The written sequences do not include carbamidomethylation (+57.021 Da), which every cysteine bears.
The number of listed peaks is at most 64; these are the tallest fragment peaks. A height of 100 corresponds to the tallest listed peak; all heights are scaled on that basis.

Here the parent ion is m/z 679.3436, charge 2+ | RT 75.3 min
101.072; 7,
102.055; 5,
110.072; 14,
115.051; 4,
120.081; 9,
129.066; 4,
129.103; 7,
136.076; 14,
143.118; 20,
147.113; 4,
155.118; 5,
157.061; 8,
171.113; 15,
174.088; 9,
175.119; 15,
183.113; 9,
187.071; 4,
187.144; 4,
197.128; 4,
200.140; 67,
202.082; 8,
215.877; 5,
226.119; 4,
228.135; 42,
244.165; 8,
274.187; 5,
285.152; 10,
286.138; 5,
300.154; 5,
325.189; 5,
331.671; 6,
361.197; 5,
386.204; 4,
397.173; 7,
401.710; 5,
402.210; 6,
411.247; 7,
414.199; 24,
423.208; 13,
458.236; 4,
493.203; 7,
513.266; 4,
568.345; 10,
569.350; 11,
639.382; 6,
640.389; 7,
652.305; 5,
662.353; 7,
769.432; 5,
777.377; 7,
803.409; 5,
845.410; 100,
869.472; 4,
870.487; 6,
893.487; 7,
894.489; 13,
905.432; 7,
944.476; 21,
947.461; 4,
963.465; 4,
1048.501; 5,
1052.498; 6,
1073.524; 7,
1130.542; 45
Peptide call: NLGEVPQCVWR 90%
Modified residues: only the fixed ones
Formula: C59H92N18O17S
Theoretical neutral mass: 1356.6609 Da
Intensity explained: 60%
Backbone bonds with an ion: 6 of 10
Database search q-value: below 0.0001
Source protein: Leucine-rich repeat-containing protein 40 (Lrrc40, Q9CRC8)
Position in protein: 47-57
Order not fixed by the main ion series: N1-L2, P6-V9
Annotated peaks: Q immonium at 101.072 | E immonium at 102.055 | LG-CO internal at 143.118 | LG internal at 171.113 | y1 at 175.119 | GE internal at 187.071 | VP internal at 197.128 | a2 at 200.140 | PQ internal at 226.119 | b2 at 228.135 | GEV internal at 286.138 | LGE internal at 300.154 | VPQ internal at 325.189 | y2 at 361.197 | a4 at 386.204 | b4-NH3 at 397.173 | b4 at 414.199 | y6(2+) at 423.208 | b5 at 513.266 | y6 at 845.410 | y7 at 944.476 | y8 at 1073.524 | y9 at 1130.542

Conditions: Source species: Mus musculus. Experimental condition: genotype: wild type; health: healthy. Enzyme: trypsin. Instrument = Q Exactive HF-X; fragmentation = HCD.